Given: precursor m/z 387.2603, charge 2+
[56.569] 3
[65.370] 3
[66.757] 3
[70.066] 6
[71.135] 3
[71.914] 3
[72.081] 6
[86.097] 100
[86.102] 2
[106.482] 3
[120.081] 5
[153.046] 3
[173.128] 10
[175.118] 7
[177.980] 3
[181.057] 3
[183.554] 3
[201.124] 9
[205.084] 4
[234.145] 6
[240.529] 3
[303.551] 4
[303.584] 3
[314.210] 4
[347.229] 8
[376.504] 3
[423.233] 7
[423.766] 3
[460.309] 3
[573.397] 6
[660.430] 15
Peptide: ISLLLSK
Match probability: 90%
Calculated monoisotopic mass: 772.5058 Da
Mass error: +0.3 ppm
Explained intensity: 66%
What each peak is:
[56.569] 3 "?"
[65.370] 3 "?"
[66.757] 3 "?"
[70.066] 6 "?"
[71.135] 3 "?"
[71.914] 3 "?"
[72.081] 6 "?"
[86.097] 100 "imm. L/I"
[86.102] 2 "?"
[106.482] 3 "?"
[120.081] 5 "?"
[153.046] 3 "?"
[173.128] 10 "a2"
[175.118] 7 "?"
[177.980] 3 "?"
[181.057] 3 "?"
[183.554] 3 "?"
[201.124] 9 "b2"
[205.084] 4 "?"
[234.145] 6 "y2"
[240.529] 3 "?"
[303.551] 4 "?"
[303.584] 3 "?"
[314.210] 4 "b3"
[347.229] 8 "y3"
[376.504] 3 "?"
[423.233] 7 "?"
[423.766] 3 "?"
[460.309] 3 "y4"
[573.397] 6 "y5"
[660.430] 15 "y6"

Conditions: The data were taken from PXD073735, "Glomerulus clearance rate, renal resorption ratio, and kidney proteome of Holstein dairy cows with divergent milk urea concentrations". organism=Bos taurus. Recorded for this sample: strain: German Holstein; material: kidney cortex and medulla; medium: total mixed ration, 15% crude protein. The sample was digested using trypsin. The measurements were made on Q Exactive HF.